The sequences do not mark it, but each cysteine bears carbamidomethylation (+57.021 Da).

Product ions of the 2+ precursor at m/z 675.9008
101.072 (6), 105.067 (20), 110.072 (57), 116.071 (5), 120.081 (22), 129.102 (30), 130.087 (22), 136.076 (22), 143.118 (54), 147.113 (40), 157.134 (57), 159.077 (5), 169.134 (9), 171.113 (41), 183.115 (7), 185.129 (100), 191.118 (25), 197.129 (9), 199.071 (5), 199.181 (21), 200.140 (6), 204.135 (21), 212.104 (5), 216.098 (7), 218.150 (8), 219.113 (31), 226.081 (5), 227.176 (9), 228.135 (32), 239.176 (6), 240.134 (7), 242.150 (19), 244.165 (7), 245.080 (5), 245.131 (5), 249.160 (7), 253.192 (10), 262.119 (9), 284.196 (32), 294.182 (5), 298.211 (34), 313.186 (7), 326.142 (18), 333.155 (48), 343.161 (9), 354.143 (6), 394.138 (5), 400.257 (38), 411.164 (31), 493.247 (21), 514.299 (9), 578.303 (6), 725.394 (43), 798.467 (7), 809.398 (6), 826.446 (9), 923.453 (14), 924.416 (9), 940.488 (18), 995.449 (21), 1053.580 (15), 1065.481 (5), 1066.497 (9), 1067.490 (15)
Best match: ALILNTPNNPVGK
Posterior probability: 99%
Not ruled out: none
Monoisotopic mass: 1349.7667 Da
Mass error: +15.1 ppm
Intensity explained: 38%
Bond coverage: 9 of 12
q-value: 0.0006
From protein: Aminotransferase class I/classII large domain-containing protein (KYAT1, A0ABI8AII4)
Neutral mass: 1349.787 Da
What each peak is: y1 +K (147.113) | y2 +G (204.135) | y4 +PV (400.257) | y5 +N (514.299) | y7 +PN (725.394) | y8 +T (826.446) | y9 +N (940.488) | y10 +L (1053.580) | b2 +AL (185.129) | b3 +I (298.211) | y1-H2O (129.102) | y1-NH3 (130.087) | y9-NH3 (923.453) | a2 (157.134)

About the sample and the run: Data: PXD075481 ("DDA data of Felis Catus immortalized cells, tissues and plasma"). The sample was prepared from Felis catus. Recorded for this sample: material: brain tissue; health: healthy. Digestion of the proteins employed trypsin. Instrument = Q Exactive HF; fragmentation = HCD.